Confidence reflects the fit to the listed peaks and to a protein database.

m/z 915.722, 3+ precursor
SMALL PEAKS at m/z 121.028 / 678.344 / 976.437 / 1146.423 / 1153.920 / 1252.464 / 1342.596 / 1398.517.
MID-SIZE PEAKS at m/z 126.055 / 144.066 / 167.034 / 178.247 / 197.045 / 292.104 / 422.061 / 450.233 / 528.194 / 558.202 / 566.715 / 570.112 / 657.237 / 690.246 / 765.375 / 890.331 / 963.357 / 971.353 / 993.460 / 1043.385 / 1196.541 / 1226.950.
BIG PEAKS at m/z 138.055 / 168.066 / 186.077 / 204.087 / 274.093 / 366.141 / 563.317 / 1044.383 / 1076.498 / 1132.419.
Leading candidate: no peptide assigned
Precursor neutral mass: 2744.144 Da

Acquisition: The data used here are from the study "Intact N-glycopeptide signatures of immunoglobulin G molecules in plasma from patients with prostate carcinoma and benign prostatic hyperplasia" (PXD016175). The biological material was derived from Homo sapiens. The sample: material: blood plasma, purified IgG; clinical group: prostate carcinoma; extract: HILIC N-glycopeptide enrichment. The digestion used trypsin. Data were collected with HCD fragmentation on Orbitrap Fusion Lumos.